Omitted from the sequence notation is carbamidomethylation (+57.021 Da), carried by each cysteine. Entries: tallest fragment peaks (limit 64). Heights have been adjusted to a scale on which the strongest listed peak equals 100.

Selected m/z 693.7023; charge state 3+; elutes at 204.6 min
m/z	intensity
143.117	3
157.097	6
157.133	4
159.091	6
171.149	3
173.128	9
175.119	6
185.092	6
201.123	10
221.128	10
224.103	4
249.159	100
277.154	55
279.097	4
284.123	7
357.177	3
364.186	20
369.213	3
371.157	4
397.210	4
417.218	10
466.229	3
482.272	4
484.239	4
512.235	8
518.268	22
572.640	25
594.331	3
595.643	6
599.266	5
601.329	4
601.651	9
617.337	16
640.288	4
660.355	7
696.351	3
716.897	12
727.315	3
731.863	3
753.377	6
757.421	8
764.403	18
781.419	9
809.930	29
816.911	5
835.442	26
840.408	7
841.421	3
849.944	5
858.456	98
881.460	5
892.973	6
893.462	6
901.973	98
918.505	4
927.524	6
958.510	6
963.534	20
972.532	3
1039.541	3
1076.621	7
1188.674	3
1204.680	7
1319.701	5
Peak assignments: y1 +R = 175.119, y4 +GGQ = 417.218, y6 +VT = 617.337, y7 +F = 764.403, y8 +A = 835.442, y9 +K = 963.534, y9++ = 482.272, y10 +I = 1076.621, y11 +Q = 1204.680, y12 +D = 1319.701, y12++ = 660.355, y13++ +L = 716.897, y15++ +GE = 809.930, y16++ +P = 858.456, y16+++ = 572.640, y17++ +S = 901.973, y17+++ = 601.651, y18++ +L = 958.510, b2 +YL = 277.154, b3 +S = 364.186, b14++ = 781.419, y11-NH3++ = 594.331, y16-NH3++ = 849.944, y17-H2O++ = 892.973, y17-NH3++ = 893.462, a2 = 249.159, internal SP-CO = 157.097, internal LS-CO = 173.128, internal SP = 185.092, internal LS = 201.123, internal PGE = 284.123, internal LDQ = 357.177, internal SPGE = 371.157, internal PGEL = 397.210, internal PGELD = 512.235, internal PGELDQ = 640.288
Best hit: YLSPGELDQIKAFVTGGQR, confident
Modified residues: none
Precursor error: +2.6 ppm
Matched intensity: 82%
Cleavages seen: 15 of 18
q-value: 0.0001
Residues whose order the peaks leave open: G5-E6, G16-Q18

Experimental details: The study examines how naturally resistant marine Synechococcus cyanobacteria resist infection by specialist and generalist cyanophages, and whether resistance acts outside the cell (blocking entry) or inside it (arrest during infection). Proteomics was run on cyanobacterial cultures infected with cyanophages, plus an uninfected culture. Sample conditions: organism: Synechococcus; treatment: cyanophage infection. Enzyme: trypsin. Mass spectrometer: Q Exactive. Fragmentation method: HCD.